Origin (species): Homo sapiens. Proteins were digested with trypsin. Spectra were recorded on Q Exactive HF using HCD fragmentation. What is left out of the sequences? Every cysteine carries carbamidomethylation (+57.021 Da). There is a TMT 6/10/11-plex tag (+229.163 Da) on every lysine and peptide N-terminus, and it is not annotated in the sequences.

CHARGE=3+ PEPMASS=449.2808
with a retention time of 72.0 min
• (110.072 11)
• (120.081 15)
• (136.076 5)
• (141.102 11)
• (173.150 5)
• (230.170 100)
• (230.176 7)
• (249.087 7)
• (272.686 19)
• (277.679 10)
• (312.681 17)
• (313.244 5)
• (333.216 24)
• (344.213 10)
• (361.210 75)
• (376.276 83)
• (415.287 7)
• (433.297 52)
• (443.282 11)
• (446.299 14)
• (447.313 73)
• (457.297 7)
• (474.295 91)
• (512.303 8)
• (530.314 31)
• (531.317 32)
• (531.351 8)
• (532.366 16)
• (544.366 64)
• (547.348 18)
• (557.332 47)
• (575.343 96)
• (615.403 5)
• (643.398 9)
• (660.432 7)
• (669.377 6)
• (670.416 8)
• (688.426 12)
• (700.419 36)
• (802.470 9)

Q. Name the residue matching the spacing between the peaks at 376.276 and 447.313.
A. The separation is 71.037, consistent with alanine (A) at residue mass 71.037.

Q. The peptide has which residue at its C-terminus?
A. That is lysine (K).

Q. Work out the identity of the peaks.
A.
376.276 → y1 +K
447.313 → y2 +A
544.366 → y3 +P
272.686 → y3(2+)
361.210 → b1 +M
474.295 → b2 +L
575.343 → b3 +T
688.426 → b4 +I
802.470 → b5 +N
557.332 → b3-18
670.416 → b4-18
333.216 → a1
446.299 → a2
547.348 → a3
660.432 → a4
443.282 → precursor-18(3+)
230.170 → tag ion

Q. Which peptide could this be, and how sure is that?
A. MLTINPAK
Assignment confidence: firm, 99%
Other contenders: none
Probable co-eluting peptide: NVSIGIVGK, 3+, precursor 448.96. Ions: y2 433.297, b3 530.314, y3 532.366, b4 643.398, b5 700.419